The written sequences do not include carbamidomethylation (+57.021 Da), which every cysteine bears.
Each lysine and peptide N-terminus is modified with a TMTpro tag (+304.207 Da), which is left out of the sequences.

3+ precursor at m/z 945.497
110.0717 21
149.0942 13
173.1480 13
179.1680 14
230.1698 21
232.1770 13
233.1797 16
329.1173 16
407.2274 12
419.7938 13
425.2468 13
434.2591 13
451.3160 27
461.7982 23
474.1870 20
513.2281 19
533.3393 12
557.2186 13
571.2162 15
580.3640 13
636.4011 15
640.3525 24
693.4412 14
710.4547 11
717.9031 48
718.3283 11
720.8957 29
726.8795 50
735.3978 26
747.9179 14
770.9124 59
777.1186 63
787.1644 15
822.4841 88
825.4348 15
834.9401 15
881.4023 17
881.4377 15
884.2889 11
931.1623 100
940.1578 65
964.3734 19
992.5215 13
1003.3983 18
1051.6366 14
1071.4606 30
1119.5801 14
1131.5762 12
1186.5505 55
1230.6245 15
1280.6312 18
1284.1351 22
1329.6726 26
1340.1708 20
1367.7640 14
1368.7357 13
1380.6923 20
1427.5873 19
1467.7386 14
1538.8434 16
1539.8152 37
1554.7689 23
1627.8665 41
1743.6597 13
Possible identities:
  KQGEDNSTAQDTEELEK: 0.99
Matched intensity: 18% | Cleavages seen: 9 of 16 | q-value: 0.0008 | Protein: Protein LYRIC (MTDH, Q86UE4) | Organism: Homo sapiens
Matched peaks:
- 451.3160: y1
- 461.7982: b3++
- 580.3640: y2
- 693.4412: y3
- 822.4841: y4
- 825.4348: b10-H2O++
- 1051.6366: b4
- 1467.7386: y10
- 1539.8152: b9
- 1554.7689: y11

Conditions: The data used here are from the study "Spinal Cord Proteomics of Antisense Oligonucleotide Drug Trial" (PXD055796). The sample comes from Homo sapiens. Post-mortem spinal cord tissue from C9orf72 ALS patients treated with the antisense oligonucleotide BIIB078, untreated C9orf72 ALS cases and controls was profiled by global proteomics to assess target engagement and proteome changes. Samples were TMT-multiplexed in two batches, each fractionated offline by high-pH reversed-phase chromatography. The sample: run type: fraction series; material: spinal cord tissue; extract: high-pH reversed-phase peptide fraction; fraction: 55. enzyme=trypsin. MS instrument: Orbitrap Astral | fragmentation: HCD.